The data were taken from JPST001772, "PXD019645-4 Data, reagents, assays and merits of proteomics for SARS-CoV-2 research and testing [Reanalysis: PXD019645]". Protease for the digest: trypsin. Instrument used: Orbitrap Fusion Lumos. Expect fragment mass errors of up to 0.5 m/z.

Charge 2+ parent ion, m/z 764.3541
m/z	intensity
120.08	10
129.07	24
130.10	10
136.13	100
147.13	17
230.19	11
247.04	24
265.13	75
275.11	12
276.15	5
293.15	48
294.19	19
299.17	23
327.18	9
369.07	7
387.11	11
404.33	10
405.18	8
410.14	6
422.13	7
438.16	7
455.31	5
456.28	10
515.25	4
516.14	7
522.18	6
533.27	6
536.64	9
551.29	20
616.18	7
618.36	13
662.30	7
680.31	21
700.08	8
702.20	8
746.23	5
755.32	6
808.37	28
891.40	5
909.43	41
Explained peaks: y1 = 147.13, y2 = 294.19, y3 = 422.13, y4 = 551.29, y5 = 680.31, y6 = 808.37, y7 = 909.43, y7^2+ = 455.31, y9^2+ = 618.36, y10^2+ = 700.08, b2 = 293.15, b3 = 456.28, y1-18 = 129.07, y3-18 = 404.33, y4-18 = 533.27, y5-18 = 662.30, y7-18 = 891.40, b2-18 = 275.11, b3-18 = 438.16, b5-18 = 702.20, a2 = 265.13, p-18^2+ = 755.32, immonium F = 120.08, immonium Y = 136.13
Likeliest peptide: EYYYTKEEQFK
Estimated confidence: confident
PTMs: none | Molecular formula: C72H98N14O23 | Calculated mass: 1526.6929 Da | Precursor error: +0.5 ppm | Share of listed intensity explained: 77% | Residues whose order the peaks leave open: none